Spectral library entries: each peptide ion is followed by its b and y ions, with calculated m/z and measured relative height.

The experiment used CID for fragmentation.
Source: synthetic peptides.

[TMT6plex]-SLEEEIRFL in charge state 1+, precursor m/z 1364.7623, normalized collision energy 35
(430.286,500) <b2>
(435.271,800) <y3>
(548.355,6699) <y4>
(559.329,2700) <b3>
(677.398,3701) <y5>
(688.371,4299) <b4>
(806.441,7299) <y6>
(817.414,8998) <b5>
(930.498,5497) <b6>
(935.483,800) <y7>
(1048.567,1500) <y8>
(1086.599,9999) <b7>
(1233.668,4299) <b8>

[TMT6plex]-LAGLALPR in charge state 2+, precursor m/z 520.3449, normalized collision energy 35
(175.119,1100) <y1>
(272.172,1400) <y2>
(343.254,3501) <b1>
(385.256,600) <y3>
(414.291,2400) <b2>
(456.293,1200) <y4>
(471.313,1500) <b3>
(569.377,500) <y5>
(584.397,2400) <b4>
(626.398,3300) <y6>
(655.434,7201) <b5>
(697.436,7797) <y7>
(768.518,9999) <b6>
(865.571,800) <b7>

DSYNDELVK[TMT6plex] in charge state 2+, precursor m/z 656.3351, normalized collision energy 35
(359.239,746) <y4^2>
(366.130,298) <b3>
(376.276,9999) <y1>
(473.774,448) <y6^2>
(475.344,5673) <y2>
(480.173,597) <b4>
(555.306,746) <y7^2>
(588.428,2090) <y3>
(595.199,895) <b5>
(717.471,1194) <y4>
(724.242,1045) <b6>
(832.498,597) <y5>
(837.326,2986) <b7>
(936.395,5522) <b8>
(946.541,895) <y6>

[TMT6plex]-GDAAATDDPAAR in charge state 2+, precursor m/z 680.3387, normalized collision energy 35
(402.219,900) <b2>
(414.246,9999) <y4>
(473.256,300) <b3>
(529.273,1200) <y5>
(537.247,100) <y11^2>
(544.293,400) <b4>
(615.330,300) <b5>
(644.300,500) <y6>
(716.378,200) <b6>
(816.385,200) <y8>
(831.405,2300) <b7>
(887.422,200) <y9>
(946.432,9999) <b8>
(958.459,700) <y10>
(1114.521,100) <b10>
(1185.558,300) <b11>

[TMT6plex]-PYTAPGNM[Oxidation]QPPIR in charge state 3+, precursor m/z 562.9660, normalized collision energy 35
(175.119,200) <y1>
(379.205,100) <y6^2>
(385.256,200) <y3>
(436.226,200) <y7^2>
(482.309,1800) <y4>
(490.286,1100) <b2>
(513.263,9999) <y9^2>
(548.782,1400) <y10^2>
(591.334,500) <b3>
(599.306,100) <y11^2>
(610.367,500) <y5>
(662.371,5200) <b4>
(680.838,100) <y12^2>
(757.403,1400) <y6>
(871.445,200) <y7>
(928.467,400) <y8>
(1025.520,2800) <y9>

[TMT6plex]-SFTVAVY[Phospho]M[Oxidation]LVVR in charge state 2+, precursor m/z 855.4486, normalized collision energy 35
(274.187,1200) <y2>
(317.202,1700) <b1>
(373.256,900) <y3>
(464.271,2300) <b2>
(486.340,800) <y4>
(488.240,300) <y7^2>
(523.759,600) <y8^2>
(565.318,4599) <b3>
(573.293,900) <y9^2>
(623.817,800) <y10^2>
(633.375,900) <y5>
(664.387,9999) <b4>
(697.351,1600) <y11^2>
(735.424,4799) <b5>
(834.492,8197) <b6>
(876.405,1999) <y6>
(975.473,2300) <y7>
(1046.510,7699) <y8>
(1077.522,1100) <b7>
(1145.579,2400) <y9>
(1224.557,600) <b8>
(1246.626,1899) <y10>
(1337.641,1600) <b9>
(1393.695,1200) <y11>
(1436.710,1300) <b10>
(1535.778,1800) <b11>

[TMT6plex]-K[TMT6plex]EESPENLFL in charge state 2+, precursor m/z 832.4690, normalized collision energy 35
(579.824,1400) <b6^2>
(587.428,200) <b1>
(636.845,5000) <b7^2>
(693.387,9999) <b8^2>
(716.471,300) <b2>
(732.393,200) <y6>
(766.922,3501) <b9^2>
(819.425,100) <y7>
(845.513,600) <b3>
(932.545,800) <b4>
(1158.641,300) <b6>
(1272.684,200) <b7>
(1385.768,200) <b8>